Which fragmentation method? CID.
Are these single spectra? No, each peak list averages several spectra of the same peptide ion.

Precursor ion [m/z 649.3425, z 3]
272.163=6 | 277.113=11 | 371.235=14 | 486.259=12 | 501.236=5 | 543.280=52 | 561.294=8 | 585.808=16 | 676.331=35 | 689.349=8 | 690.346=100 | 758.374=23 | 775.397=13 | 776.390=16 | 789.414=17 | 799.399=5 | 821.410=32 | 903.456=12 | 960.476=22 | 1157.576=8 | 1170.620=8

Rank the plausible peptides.
VSAVGFGASPLGNVFGDVPR
Posterior probability: 99%

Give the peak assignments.
y3 (371.235) | y4 (486.259) | y5 (543.280) | b6 (561.294) | y11^2 (585.808) | b8 (689.349) | y6 (690.346) | b9-H2O (758.374) | y7 (789.414) | y8 (903.456) | y9 (960.476) | b13 (1157.576)

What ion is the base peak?
The m/z 690.346 peak is y6, meaning the last 6 residues (FGDVPR), charge 1+.

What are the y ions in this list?
y3, y4, y5, y6, y7, y8, y9 and y11.